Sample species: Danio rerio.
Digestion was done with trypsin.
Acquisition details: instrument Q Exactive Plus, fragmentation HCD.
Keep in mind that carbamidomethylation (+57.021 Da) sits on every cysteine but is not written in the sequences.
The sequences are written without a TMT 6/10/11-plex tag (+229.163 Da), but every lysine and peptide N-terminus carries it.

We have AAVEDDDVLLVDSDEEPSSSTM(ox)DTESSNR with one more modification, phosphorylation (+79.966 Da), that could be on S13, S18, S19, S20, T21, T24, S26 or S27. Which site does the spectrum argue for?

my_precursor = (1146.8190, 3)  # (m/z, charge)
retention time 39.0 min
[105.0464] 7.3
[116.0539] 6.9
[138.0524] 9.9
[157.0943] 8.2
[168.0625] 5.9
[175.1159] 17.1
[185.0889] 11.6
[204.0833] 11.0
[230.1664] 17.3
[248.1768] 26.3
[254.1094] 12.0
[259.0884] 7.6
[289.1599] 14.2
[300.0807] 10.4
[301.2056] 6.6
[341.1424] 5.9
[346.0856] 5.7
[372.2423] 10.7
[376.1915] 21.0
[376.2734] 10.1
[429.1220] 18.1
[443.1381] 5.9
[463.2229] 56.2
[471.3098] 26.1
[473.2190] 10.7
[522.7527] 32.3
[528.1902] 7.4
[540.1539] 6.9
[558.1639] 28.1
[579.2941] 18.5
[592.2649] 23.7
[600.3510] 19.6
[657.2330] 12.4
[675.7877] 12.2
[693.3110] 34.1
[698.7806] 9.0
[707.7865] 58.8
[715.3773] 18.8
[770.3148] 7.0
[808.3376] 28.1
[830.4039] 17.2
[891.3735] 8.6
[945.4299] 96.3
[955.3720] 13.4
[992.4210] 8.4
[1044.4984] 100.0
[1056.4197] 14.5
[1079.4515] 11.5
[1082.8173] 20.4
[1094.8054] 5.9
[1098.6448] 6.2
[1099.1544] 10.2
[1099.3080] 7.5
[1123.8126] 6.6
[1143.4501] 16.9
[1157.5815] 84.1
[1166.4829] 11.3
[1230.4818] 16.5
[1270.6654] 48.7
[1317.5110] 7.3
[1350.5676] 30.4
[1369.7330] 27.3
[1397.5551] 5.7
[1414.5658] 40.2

Position of the modification: S13. Written out: AAVEDDDVLLVDS(ph)DEEPSSSTM(ox)DTESSNR. The site that agrees with y13++ at 707.7865, y12 at 1317.5110 and y13 at 1414.5658 is S13 and not S18. Fits S13, not S19: y13++ at 707.7865, y11 at 1230.4818 and y13 at 1414.5658. The site that agrees with y13++ at 707.7865, y10 at 1143.4501 and y13 at 1414.5658 is S13 and not S20.

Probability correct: 99%
Labelled peaks: 175.1159 [y1], 289.1599 [y2], 376.1915 [y3], 463.2229 [y4], 592.2649 [y5], 693.3110 [y6], 808.3376 [y7], 955.3720 [y8], 1056.4197 [y9], 1143.4501 [y10], 1230.4818 [y11], 1317.5110 [y12], 1414.5658 [y13], 707.7865 [y13++], 301.2056 [b1], 372.2423 [b2], 471.3098 [b3], 600.3510 [b4], 715.3773 [b5], 830.4039 [b6], 945.4299 [b7], 1044.4984 [b8], 1157.5815 [b9], 1270.6654 [b10], 1369.7330 [b11], 891.3735 [y8-CH4SO], 992.4210 [y9-CH4SO], 1079.4515 [y10-CH4SO], 1166.4829 [y11-CH4SO], 1350.5676 [y13-CH4SO], 675.7877 [y13-CH4SO++], 698.7806 [y13-H2O++], 157.0943 [int. PS-CO], 185.0889 [int. PS], 259.0884 [int. EE], 346.0856 [int. DDD], 230.1664 [whole tag]